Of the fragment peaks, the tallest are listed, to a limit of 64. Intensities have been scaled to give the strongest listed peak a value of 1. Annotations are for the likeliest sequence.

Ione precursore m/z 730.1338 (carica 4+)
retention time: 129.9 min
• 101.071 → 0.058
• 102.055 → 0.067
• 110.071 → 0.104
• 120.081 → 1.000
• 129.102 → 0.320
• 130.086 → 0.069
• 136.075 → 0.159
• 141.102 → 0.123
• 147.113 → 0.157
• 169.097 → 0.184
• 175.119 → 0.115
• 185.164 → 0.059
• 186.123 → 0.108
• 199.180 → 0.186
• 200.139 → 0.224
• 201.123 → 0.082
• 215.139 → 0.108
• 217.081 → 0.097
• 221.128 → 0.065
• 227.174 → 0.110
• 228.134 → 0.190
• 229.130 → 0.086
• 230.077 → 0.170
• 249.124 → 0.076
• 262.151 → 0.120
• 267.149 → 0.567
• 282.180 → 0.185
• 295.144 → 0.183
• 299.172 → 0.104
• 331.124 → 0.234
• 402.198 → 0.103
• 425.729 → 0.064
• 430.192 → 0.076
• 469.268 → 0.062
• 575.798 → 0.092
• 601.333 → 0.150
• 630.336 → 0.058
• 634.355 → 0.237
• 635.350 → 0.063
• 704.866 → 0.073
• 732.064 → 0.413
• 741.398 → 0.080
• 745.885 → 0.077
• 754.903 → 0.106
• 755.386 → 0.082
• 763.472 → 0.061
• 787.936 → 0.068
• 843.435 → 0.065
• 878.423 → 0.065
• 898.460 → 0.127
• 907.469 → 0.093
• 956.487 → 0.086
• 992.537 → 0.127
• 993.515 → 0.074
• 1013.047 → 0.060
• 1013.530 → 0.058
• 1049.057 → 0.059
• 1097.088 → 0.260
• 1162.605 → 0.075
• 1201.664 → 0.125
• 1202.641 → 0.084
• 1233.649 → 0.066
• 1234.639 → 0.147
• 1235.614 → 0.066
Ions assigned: 101.071 imm(Q); 110.071 imm(H); 120.081 imm(F); 129.102 y1-H2O; 130.086 y1-NH3; 136.075 imm(Y); 147.113 y1; 267.149 a2; 282.180 PAL internal; 295.144 b2; 331.124 TDN internal; 430.192 TDNV internal; 601.333 y10++; 634.355 y5; 1013.047 y18++; 1097.088 y20++; 1201.664 y10
Plausible peptides:
1. FFTDNVPALVQGFHAAPQDVKPNYLK picked at isotope +1 - uncertain
Neutral mass: 2916.506 Da (M+1 peak)

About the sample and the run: The sample analysed here came from Homo sapiens. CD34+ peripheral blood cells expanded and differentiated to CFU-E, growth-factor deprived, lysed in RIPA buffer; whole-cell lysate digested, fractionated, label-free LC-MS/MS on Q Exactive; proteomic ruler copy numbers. Sample details: strain: primary erythroid progenitor (CFU-E) cells; material: whole cell lysate; clinical group: healthy donor; treatment: unstimulated, growth factor deprived; method: label-free LC-MS/MS, Q Exactive. For digestion, trypsin was used. Fragmentation method: HCD.